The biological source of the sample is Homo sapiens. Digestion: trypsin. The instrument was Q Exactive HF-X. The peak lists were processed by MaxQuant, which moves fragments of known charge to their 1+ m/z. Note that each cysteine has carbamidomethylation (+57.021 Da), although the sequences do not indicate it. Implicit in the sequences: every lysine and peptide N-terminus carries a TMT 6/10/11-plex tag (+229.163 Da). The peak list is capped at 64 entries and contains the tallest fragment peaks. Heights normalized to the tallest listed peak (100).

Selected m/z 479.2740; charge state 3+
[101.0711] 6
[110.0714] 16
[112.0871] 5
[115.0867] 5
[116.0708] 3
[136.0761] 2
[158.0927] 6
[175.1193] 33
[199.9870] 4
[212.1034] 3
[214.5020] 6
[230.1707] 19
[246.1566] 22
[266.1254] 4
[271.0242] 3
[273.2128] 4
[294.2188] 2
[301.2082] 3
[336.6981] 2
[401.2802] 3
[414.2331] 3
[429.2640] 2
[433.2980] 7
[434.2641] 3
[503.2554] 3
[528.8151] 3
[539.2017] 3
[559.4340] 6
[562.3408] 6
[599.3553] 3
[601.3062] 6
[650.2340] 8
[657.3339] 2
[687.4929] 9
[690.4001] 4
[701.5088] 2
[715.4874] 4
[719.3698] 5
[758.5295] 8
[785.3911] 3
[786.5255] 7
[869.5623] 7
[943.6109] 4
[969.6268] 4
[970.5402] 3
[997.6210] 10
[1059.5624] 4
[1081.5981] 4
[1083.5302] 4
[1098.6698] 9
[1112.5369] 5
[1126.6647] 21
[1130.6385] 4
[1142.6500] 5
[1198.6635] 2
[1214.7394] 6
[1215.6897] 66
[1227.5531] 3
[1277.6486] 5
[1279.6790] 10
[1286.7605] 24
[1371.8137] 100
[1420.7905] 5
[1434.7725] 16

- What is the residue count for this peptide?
  It contains 8 residues.

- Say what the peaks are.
  101.0711  Q immonium
112.0871  R-NH3 immonium
158.0927  y1-NH3
175.1193  y1
230.1707  cleaved tag
246.1566  y2
294.2188  b1++
503.2554  y4
559.4340  a1
657.3339  y6-CH4SO
687.4929  a2
715.4874  b2
758.5295  a3
785.3911  y7-CH4SO
786.5255  b3
869.5623  b4-CH4SO
997.6210  b5-CH4SO
1126.6647  b6-CH4SO

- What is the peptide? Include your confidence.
  KQAM[Oxidation]QEAR, 99%

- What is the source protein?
  Single-pass membrane and coiled-coil domain-containing protein 4 (SMCO4, Q9NRQ5), residues 20 to 27.

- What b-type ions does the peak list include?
  b1, b2 and b3.

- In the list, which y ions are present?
  y1, y2 and y4.

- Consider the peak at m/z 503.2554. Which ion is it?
  m/z 503.2554, ion y4, the last 4 residues (QEAR), charge 1+.